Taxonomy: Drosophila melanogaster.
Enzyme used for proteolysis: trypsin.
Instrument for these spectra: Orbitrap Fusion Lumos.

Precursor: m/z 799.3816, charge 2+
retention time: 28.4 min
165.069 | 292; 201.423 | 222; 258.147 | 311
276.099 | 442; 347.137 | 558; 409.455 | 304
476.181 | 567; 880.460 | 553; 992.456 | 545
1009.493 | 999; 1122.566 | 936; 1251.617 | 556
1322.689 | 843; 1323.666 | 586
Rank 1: M[Oxidation]QAEIESYQNLQK
Confidence: fairly high, 90%
Not ruled out: -
PTMs: oxidation on M1
Molecular formula: C67H108N18O25S
Theoretical neutral mass: 1596.7454 Da
Precursor error: +2.0 ppm
Matched intensity: 71%
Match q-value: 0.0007
Organism: Drosophila melanogaster
Order taken from the database: M1-Q2, S7-K13
Fragment assignments: y7 880.460 | y8 1009.493 | y9 1122.566 | y10 1251.617 | b2 276.099 | b3 347.137 | b4 476.181 | y2-NH3 258.147 | y8-NH3 992.456